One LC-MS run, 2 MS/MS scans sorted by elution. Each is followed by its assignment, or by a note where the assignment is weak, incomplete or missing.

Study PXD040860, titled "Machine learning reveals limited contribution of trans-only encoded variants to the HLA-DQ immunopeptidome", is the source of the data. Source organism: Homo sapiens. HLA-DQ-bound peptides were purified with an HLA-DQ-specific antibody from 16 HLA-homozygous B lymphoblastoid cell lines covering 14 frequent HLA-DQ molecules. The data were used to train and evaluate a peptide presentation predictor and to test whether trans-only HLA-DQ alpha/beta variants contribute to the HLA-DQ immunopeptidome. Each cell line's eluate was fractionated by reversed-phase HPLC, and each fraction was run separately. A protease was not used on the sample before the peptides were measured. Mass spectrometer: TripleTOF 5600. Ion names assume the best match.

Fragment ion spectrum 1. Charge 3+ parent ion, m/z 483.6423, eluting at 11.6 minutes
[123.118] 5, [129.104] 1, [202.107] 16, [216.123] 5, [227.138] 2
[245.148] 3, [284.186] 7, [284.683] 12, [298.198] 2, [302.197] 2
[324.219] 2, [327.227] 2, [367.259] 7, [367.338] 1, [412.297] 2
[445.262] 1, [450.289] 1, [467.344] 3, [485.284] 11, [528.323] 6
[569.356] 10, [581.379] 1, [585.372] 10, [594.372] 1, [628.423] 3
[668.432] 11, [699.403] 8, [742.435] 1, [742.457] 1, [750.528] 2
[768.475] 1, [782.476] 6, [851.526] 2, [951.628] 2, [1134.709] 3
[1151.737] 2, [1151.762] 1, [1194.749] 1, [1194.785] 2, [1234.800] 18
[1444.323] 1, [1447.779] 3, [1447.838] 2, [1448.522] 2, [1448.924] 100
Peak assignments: none
Rank 1: unknown

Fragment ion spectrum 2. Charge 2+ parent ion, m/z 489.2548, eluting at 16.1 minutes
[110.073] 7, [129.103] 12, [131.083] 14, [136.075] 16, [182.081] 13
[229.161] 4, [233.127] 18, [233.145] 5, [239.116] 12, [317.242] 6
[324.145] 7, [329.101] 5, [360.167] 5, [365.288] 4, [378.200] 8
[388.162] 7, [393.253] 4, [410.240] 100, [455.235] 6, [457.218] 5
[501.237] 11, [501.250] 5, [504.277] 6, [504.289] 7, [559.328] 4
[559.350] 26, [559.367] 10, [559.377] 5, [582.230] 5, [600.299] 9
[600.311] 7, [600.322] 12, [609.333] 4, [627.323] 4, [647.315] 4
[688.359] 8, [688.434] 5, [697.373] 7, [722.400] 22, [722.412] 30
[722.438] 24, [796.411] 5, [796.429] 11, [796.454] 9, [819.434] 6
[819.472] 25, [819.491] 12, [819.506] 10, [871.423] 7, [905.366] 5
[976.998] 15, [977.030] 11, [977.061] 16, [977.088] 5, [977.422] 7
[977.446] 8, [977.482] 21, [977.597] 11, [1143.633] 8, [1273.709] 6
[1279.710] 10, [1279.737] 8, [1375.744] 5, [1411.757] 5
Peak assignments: 182.081 [y1 +Y]; 378.200 [y3 +PV]; 388.162 [b3 +YSH]; 501.250 [b4 +L]; 600.311 [b5 +V]; 697.373 [b6 +P]; 796.429 [b7 +V]; 360.167 [a3]; 110.073 [H immonium]; 136.075 [Y immonium]
Rank 1: YSHLVPVY
Probability correct: 0.75